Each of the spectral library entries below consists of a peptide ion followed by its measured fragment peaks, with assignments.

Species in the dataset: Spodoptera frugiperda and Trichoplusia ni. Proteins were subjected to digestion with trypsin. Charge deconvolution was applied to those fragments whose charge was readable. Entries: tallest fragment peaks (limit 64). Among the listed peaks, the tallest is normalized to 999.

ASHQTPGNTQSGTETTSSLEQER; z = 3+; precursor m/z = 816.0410
110.072	244	immonium H
175.119	356	y1
185.092	111	internal-TT-H2O
203.103	89	internal-TT
212.103	83	internal-QT-H2O
213.087	127	internal-TE-H2O
216.098	76	internal-NT
228.098	98	?
230.114	166	internal-QT
231.097	105	internal-TE
260.114	98	?
266.125	195	internal-HQ
269.124	173	internal-PGN
278.125	144	b3-H2O
296.136	290	b3
304.162	141	y2
313.162	113	?
352.161	93	?
357.140	100	?
367.173	129	internal-HQT
370.172	99	internal-TPGN
415.192	110	y3-NH3
424.194	422	b4
432.220	361	y3
447.216	73	?
454.204	68	internal-SHQT
481.207	152	?
498.232	139	internal-PGNTQ
507.230	290	b5-H2O
525.242	845	b5
561.262	442	y4
674.348	294	y5
679.315	101	b7
725.317	74	?
761.379	609	y6
775.341	139	b8-H2O
793.358	383	b8
848.410	999	y7
859.373	98	?
876.393	459	b9-H2O
894.408	433	b9
931.440	70	y8-H2O
949.458	783	y8
959.433	107	?
987.436	76	?
1004.448	252	b10-H2O
1014.483	74	?
1022.465	198	b10
1032.494	79	y9-H2O
1050.507	907	y9
1091.481	76	b11-H2O
1109.498	124	b11
1161.538	133	y10-H2O
1179.548	415	y10
1214.516	100	?
1231.537	95	?
1249.543	100	?
1280.595	161	y11
1319.607	115	y12-H2O
1337.618	278	y12
1388.626	70	?
1406.639	156	y13-H2O
1424.650	362	y13
1534.706	128	y14-H2O
Certainty: 99%

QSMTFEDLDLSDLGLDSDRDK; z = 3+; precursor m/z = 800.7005
110.072	142	?
120.081	722	immonium F
129.102	304	y1-H2O
130.086	201	y1-NH3
133.043	170	?
136.076	999	?
143.118	111	?
147.113	292	y1
165.055	133	?
170.093	92	?
171.076	164	?
175.121	133	?
182.081	417	?
185.092	104	?
187.071	109	?
188.103	137	a2
197.129	117	?
198.088	147	b2-H2O
199.071	99	b2-NH3
201.123	295	internal-LS
203.102	135	?
215.084	93	internal-MT-H2O
215.103	151	?
215.139	321	?
216.098	154	b2
221.128	232	internal-TF-CO
229.118	269	internal-DL
233.095	104	internal-MT
249.124	224	internal-TF
251.103	124	?
258.144	109	?
261.157	121	?
277.119	275	internal-FE
283.129	317	?
312.102	113	?
330.109	123	b3-NH3
344.146	178	internal-DLD
392.146	172	internal-FED
413.149	285	?
418.241	184	y3
431.160	219	b4-NH3
453.224	107	y8++
473.189	127	internal-EDLD
536.236	123	?
620.303	331	y5
635.307	106	?
650.313	135	?
666.350	107	?
735.326	340	y6
777.350	96	?
821.312	174	b7-H2O
848.415	130	y7
905.431	716	y8
907.478	122	?
1018.516	541	y9
1049.427	328	b9-H2O
1133.534	227	y10
1220.575	564	y11
1333.650	209	?
1333.661	234	y12
1360.678	99	?
1364.573	141	b12-H2O
1448.692	202	y13
1562.773	99	?
Certainty: 99%

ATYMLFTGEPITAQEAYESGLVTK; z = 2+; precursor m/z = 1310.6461
120.081	168	immonium F
129.103	100	y1-H2O
136.076	621	immonium Y
147.113	134	y1
155.082	80	b2-H2O
173.092	73	b2
175.120	74	?
183.149	145	internal-PI-CO
211.144	94	internal-PI
217.136	77	internal-ML-CO
245.132	111	internal-ML
248.161	247	y2
249.124	110	internal-FT
265.118	160	internal-TY
267.117	88	internal-YM-CO
268.166	107	?
294.181	95	internal-PIT-H2O
295.111	289	internal-YM
312.191	122	internal-PIT
318.145	978	b3-H2O
329.145	95	internal-AQE
336.155	552	b3
347.229	163	y3
378.147	132	internal-TYM-H2O
391.198	244	?
396.158	187	internal-TYM
404.215	90	?
408.196	139	internal-YML
439.201	141	a4
443.264	87	?
467.195	296	b4
491.231	132	?
509.244	96	internal-TYML
511.295	91	?
517.335	154	y5
552.287	132	a5
562.269	234	b5-H2O
580.282	175	b5
604.368	307	y6
640.330	141	internal-PITAQE
664.300	106	?
681.331	70	?
709.339	117	b6-H2O
711.368	133	?
720.339	97	?
733.409	215	y7
810.386	85	b7-H2O
849.390	70	?
874.430	83	?
896.471	272	y8
967.511	235	y9
1003.466	111	?
1096.553	158	y10
1147.529	89	?
1224.604	155	b11
1260.605	99	?
1295.646	184	y12
1367.653	85	?
1367.677	93	?
1396.698	263	?
1588.812	76	y15-H2O
1606.831	999	y15
1792.902	265	y17
1893.955	174	y18
Certainty: 99%

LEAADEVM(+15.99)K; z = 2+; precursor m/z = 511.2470
110.072	230	?
115.087	76	?
120.081	59	?
129.102	227	y1-H2O
130.086	166	y1-NH3
136.076	81	?
141.102	127	?
143.082	59	?
147.113	245	y1
167.081	74	?
169.097	205	?
174.066	170	?
175.119	96	?
186.124	225	?
195.075	109	?
197.128	76	?
214.119	61	?
215.139	999	a2
230.150	90	y2-CH4SO
240.134	81	?
243.134	593	b2
245.076	59	?
259.075	66	?
260.197	51	?
294.148	308	y2
314.170	98	b3
329.218	54	y3-CH4SO
341.218	207	?
344.145	55	internal-DEV
371.240	54	?
387.150	94	internal-EAAD
393.218	108	y3
458.270	74	?
466.280	105	?
486.220	66	?
488.210	90	?
508.263	74	?
522.259	75	y4
559.282	78	?
569.259	45	?
573.288	69	y5-CH4SO
577.320	182	?
587.277	94	?
605.313	245	?
634.368	165	?
637.284	88	y5
638.361	92	?
644.327	100	y6-CH4SO
674.373	65	?
702.369	188	?
705.353	61	?
708.321	99	y6
709.386	48	?
715.361	499	y7-CH4SO
731.422	104	?
779.358	417	y7
799.424	48	?
806.400	195	?
826.394	45	?
835.352	47	?
844.402	114	y8-CH4SO
877.476	82	?
890.391	44	y8-H2O
908.406	131	y8
Certainty: 99%